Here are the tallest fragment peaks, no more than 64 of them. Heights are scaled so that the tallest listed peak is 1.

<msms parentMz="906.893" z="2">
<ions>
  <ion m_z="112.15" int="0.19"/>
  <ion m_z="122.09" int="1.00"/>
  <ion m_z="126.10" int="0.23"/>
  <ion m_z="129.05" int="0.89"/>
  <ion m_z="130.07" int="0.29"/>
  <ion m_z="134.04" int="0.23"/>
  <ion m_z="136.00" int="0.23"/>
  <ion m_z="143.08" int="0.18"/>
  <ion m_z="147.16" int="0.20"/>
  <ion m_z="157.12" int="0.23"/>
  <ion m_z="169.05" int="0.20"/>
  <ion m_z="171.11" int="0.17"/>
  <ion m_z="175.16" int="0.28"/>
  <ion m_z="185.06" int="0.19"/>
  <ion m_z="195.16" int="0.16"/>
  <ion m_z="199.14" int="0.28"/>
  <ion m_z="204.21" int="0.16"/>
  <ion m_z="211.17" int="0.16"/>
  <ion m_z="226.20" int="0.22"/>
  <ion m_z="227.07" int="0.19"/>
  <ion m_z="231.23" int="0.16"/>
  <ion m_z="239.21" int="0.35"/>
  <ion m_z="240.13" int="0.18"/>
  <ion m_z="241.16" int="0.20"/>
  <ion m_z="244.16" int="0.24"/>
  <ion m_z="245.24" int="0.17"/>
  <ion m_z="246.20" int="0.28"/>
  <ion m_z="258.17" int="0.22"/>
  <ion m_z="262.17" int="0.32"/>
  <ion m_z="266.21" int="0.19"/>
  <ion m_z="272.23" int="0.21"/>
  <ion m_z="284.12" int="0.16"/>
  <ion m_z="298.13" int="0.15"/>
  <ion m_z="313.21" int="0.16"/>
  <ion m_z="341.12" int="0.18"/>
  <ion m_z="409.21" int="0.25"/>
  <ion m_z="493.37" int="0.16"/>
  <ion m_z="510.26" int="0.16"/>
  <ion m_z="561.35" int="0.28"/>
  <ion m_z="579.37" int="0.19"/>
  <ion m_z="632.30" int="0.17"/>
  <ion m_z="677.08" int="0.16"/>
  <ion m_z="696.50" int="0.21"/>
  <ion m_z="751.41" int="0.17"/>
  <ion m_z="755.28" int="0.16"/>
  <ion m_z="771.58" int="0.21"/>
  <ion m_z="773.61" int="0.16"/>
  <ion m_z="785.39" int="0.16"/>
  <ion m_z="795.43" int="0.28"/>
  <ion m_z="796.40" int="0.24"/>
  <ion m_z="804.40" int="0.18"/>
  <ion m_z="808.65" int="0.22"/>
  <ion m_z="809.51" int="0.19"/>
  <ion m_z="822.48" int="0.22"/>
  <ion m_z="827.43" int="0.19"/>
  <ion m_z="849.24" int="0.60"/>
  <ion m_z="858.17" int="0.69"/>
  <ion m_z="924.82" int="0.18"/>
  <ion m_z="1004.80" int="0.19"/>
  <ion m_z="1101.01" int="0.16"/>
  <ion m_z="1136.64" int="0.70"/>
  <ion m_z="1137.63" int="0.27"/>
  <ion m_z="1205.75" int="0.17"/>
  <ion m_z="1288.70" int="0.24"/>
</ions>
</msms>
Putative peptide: AVTHTS[+79.9663]PEDVSFAESR - 0.98
Modified residues: phosphorylation on S6; Share of listed intensity explained: 29%; Species: Homo sapiens; Order not fixed by the main ion series: A1-V2, P7-D9, S11-E14
Annotation:
143.08,a2
157.12,y1-H2O
171.11,b2
175.16,y1
244.16,a3 or y2-H2O
262.17,y2
272.23,b3
409.21,b4
510.26,b5
579.37,b6-H3PO4
696.50,y6
771.58,y13^2
795.43,y7
858.17,prec-H3PO4^2
1136.64,y10
1137.63,y10+i

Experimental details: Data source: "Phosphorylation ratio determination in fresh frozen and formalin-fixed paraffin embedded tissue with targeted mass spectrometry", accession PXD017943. In terms of species, the sample is from Homo sapiens. Conditions of this sample: material: formalin-fixed paraffin-embedded brain tissue; clinical group: normal brain. Acquisition instrument: Orbitrap Fusion Lumos. Fragments were measured at unit resolution, so match them within 0.5 m/z.